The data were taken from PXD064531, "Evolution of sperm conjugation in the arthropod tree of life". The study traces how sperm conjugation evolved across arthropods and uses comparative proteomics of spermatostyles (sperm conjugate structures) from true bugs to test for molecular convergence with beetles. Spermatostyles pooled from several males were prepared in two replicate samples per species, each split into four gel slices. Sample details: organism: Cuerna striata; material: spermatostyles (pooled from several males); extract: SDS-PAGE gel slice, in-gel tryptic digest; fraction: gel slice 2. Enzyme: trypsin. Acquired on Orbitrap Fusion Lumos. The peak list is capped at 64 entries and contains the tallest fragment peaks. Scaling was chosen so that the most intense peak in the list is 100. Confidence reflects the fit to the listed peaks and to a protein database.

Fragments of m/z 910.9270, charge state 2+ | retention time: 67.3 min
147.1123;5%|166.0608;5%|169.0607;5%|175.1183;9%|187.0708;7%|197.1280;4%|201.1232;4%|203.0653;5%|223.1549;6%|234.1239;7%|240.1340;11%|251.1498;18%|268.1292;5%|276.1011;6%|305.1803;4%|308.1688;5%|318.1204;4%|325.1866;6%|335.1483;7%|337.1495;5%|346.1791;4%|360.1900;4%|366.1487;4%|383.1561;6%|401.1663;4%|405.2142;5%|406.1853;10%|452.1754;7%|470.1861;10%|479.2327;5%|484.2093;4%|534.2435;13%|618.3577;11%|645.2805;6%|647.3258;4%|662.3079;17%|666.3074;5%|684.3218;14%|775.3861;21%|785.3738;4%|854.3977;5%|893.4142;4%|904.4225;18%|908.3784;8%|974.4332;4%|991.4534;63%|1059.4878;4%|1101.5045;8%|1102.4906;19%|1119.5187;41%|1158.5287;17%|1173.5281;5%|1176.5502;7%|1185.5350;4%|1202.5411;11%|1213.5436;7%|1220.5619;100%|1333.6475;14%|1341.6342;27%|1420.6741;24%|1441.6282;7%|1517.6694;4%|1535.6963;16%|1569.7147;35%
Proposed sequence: EGVDSLTQSELQQAC(cam)R
ID confidence: high, 99%
Mass error: +1.3 ppm
Intensity explained: 63%
Cleavages seen: 14 of 15
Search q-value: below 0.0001
Measured neutral mass: 1819.839 Da
Residues whose order the peaks leave open: E1-G2
Marked peaks: 169.06 = b2-18, 175.12 = y1, 187.07 = b2, 201.12 = int. SL, 203.07 = int. DS, 268.13 = b3-18, 318.12 = y2-17, 335.15 = y2, 383.16 = b4-18, 401.17 = b4, 406.19 = y3, 470.19 = b5-18, 534.24 = y4, 645.28 = y5-17, 662.31 = y5, 684.32 = b7-18, 775.39 = y6, 904.42 = y7, 974.43 = y8-17, 991.45 = y8, 1101.50 = y9-18, 1102.49 = y9-17, 1119.52 = y9, 1202.54 = y10-18, 1220.56 = y10, 1333.65 = y11, 1420.67 = y12, 1535.70 = y13